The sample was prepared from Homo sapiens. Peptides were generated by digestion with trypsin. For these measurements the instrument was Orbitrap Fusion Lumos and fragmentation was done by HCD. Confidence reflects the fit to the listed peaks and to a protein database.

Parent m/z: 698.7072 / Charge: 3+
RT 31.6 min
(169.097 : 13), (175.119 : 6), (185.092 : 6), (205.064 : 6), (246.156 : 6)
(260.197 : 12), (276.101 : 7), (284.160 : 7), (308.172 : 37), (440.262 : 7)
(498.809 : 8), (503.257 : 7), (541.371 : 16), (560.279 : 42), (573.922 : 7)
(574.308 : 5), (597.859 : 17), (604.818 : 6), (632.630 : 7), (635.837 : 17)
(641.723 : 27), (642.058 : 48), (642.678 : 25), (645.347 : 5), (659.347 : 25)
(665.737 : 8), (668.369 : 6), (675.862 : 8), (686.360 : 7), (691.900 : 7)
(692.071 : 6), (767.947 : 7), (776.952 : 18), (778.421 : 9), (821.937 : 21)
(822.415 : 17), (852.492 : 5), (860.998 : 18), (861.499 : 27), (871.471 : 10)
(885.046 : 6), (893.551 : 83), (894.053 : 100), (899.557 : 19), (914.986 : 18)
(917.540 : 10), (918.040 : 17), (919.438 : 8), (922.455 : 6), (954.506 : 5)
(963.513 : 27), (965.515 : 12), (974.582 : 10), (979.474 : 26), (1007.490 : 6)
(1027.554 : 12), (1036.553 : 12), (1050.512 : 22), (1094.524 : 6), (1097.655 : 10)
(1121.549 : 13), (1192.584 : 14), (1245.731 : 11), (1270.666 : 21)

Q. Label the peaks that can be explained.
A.
  175.119 y1 +R
  246.156 y2 +A
  440.262 y4 +PP
  965.515 y10
  1036.553 y11 +A
  1270.666 y13 +PH
  635.837 y13++
  686.360 y14++ +T
  778.421 y16++ +AL
  821.937 y17++ +S
  871.471 y18++ +V
  914.986 y19++ +S
  963.513 y20++ +P
  642.678 y20+++
  169.097 b2 +PA
  954.506 y20-H2O++

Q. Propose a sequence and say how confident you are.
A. PAPSVSALTPHAGTGPVNPPAR - confident, 99%